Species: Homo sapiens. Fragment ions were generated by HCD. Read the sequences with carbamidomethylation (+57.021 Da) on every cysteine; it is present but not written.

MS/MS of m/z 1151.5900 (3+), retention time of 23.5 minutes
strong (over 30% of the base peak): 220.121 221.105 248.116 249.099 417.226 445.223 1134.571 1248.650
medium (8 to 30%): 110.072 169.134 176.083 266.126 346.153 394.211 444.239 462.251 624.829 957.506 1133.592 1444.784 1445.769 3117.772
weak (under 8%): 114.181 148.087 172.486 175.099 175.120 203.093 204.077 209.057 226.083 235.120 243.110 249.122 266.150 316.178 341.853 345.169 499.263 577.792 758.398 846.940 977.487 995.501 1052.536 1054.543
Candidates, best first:
1. TYAQQREKPRVQEKQHPVPPPAQNQNQVR at M+1 [0.25]
2. TYAQ[Deamidated]QREKPRVQEKQHPVPPPAQNQNQVR [0.10]
3. TYAQQ[Deamidated]REKPRVQEKQHPVPPPAQNQNQVR [0.10]
4. TYAQQREKPRVQEKQ[Deamidated]HPVPPPAQNQNQVR [0.10]
Precursor neutral mass: 3451.748 Da (M+1 peak)
Peak assignments for the leading candidate: 110.072 (immonium H) | 175.120 (y(1)) | 266.150 (int(PPA)) | 394.211 (int(PPAQ)) | 462.251 (int(QHPV)) | 499.263 (y(4)-NH3) | 624.829 (y(11)++) | 758.398 (y(6)) | 846.940 (y(15)-NH3++) | 1054.543 (y(9)) | 1134.571 (y(10)-NH3) | 1248.650 (y(11)) | 1444.784 (y(13))